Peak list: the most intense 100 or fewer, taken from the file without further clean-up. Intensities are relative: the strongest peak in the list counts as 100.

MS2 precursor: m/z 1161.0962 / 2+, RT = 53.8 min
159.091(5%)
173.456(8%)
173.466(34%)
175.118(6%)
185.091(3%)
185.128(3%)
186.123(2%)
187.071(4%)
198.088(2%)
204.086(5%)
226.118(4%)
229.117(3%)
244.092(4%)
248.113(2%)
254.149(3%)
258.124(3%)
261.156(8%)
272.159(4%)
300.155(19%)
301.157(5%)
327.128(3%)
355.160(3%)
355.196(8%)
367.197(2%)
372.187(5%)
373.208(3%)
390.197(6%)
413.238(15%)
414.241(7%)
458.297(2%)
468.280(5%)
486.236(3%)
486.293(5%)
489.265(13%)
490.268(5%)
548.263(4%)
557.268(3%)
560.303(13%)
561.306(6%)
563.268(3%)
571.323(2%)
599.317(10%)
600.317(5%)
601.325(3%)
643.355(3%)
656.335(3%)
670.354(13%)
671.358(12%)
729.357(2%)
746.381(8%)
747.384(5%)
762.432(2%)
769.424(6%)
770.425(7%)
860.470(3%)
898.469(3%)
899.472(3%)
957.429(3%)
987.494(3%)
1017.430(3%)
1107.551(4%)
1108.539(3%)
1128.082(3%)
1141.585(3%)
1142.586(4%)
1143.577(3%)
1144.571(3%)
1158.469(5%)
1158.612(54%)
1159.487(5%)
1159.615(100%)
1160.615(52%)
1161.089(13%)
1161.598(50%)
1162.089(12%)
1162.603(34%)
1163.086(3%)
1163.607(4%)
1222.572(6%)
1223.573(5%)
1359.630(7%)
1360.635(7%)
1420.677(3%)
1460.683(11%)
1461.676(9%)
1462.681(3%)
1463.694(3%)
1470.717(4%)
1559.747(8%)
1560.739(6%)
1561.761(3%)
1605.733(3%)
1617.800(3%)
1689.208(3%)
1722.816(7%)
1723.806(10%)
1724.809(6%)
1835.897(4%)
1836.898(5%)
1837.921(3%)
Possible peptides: {"LGTTIIYVTHDQTEAMTLGTR": "99%"}
Chemical formula: C100H165N27O34S
Calculated monoisotopic mass: 2320.1733 Da
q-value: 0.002
Observed mass: 2320.178 Da
Residues the ladder does not order: L1-T3, Q12-T20
Explained peaks:
175.118: y1
1107.551: y10
1222.572: y11
1359.630: y12
1460.683: y13
1559.747: y14
1722.816: y15
1835.897: y16
272.159: b3
373.208: b4
486.293: b5
762.432: b7
254.149: b3-H2O
355.196: b4-H2O
468.280: b5-H2O
458.297: a5
1161.089: precursor++
1223.573: y11 iso1
1360.635: y12 iso1
1461.676: y13 iso1
1462.681: y13 iso2
1463.694: y13 iso3
1560.739: y14 iso1
1723.806: y15 iso1
1724.809: y15 iso2
1836.898: y16 iso1

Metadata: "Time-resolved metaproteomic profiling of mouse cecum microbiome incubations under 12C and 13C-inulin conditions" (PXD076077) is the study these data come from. Proteins were cut into peptides with trypsin. The measurements used Orbitrap Fusion as the mass spectrometer and HCD for fragmentation.